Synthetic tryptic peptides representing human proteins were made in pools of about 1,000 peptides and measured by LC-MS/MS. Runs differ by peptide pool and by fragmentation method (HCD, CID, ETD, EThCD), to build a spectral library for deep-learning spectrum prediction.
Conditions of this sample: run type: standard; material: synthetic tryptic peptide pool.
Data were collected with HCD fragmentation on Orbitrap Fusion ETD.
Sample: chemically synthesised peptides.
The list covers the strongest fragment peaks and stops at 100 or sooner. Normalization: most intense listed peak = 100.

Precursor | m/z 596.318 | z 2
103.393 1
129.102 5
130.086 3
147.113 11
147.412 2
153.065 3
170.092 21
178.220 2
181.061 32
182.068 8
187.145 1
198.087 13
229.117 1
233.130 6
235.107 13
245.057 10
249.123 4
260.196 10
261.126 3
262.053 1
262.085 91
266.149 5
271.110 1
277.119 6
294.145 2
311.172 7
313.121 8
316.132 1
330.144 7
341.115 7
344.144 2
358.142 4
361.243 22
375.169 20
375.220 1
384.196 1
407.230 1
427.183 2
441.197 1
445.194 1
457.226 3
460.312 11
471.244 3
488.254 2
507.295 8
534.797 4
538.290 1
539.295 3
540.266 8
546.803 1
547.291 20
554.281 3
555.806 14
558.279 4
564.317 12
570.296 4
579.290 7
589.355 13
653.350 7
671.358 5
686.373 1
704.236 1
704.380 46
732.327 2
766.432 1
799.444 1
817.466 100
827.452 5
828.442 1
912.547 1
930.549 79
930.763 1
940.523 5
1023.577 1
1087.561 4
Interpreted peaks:
ion	m/z
y1 +K	147.11
y2 +L	260.20
y3 +T	361.24
y4 +V	460.31
y5 +E	589.36
y6 +D	704.38
y7 +L	817.47
y8 +I	930.55
y9^2 +M(ox)	539.30
b2 +NM(ox)	262.09
b3 +I	375.17
b4 +L	488.25
b6 +DE	732.33
y1-H2O	129.10
y1-NH3	130.09
y6-H2O	686.37
y9-CH4SO^2	507.30
b2-CH4SO	198.09
b2-NH3	245.06
b3-CH4SO	311.17
b3-NH3	358.14
precursor-CH4SO^2	564.32
int(LD)	229.12
int(M(ox)I-CO)	233.13
int(M(ox)I)	261.13
int(DEV)	344.14
int(DEVT)	445.19
int(LDEV)	457.23
int(ILDE)	471.24
Candidates: {"NM(ox)ILDEVTLK": "99%"}
Mods: oxidation on M2
Share of listed intensity explained: 68%
Bond coverage: 9 of 9
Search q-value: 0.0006
Precursor neutral mass: 1190.621 Da